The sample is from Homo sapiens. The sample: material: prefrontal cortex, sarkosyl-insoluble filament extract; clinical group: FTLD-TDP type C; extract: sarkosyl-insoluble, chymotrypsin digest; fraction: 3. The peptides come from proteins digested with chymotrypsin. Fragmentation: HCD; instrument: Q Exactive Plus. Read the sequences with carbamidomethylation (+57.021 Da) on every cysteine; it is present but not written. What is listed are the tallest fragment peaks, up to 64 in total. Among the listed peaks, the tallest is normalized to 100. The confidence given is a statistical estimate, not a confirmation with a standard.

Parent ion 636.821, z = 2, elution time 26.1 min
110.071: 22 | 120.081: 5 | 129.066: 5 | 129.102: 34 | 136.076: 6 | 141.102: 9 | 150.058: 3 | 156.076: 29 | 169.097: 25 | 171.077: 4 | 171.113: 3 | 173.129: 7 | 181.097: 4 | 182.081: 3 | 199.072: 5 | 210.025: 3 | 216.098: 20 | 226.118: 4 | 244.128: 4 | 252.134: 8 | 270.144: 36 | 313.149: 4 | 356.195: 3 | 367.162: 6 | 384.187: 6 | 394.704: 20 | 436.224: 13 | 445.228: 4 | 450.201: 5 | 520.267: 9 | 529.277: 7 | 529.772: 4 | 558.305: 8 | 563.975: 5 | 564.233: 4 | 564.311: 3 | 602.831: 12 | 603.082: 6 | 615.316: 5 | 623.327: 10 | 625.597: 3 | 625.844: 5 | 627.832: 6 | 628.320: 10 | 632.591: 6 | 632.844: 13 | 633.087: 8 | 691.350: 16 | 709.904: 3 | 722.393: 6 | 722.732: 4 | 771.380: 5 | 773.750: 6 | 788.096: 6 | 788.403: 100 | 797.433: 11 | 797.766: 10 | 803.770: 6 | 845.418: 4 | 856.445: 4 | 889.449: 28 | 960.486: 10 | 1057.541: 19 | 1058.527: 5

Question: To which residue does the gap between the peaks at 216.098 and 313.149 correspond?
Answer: The spacing comes out at 97.051. That corresponds to proline (P), residue mass 97.053.

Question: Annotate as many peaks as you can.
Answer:
imm Y 136.08
int PA-CO 141.10
int PA 169.10
y1 182.08
b2-NH3 199.07
b2 216.10
int PAT-H2O 252.13
int PAT 270.14
b3 313.15
a4 356.20
y3 367.16
b4 384.19
y7++ 394.70
y8-H2O++ 436.22
y8++ 445.23
y10-H2O++ 520.27
y10++ 529.28
y6 691.35
y7-NH3 771.38
y7 788.40
y8 889.45
y9 960.49
y10 1057.54

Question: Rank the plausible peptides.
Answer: TNPATPPARGQY
ID confidence: almost certain

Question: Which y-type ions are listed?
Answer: y1, y3, y6, y7, y8, y9 and y10.

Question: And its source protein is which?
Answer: PiggyBac transposable element-derived protein 5 (PGBD5, Q8N414), residues 382 to 393.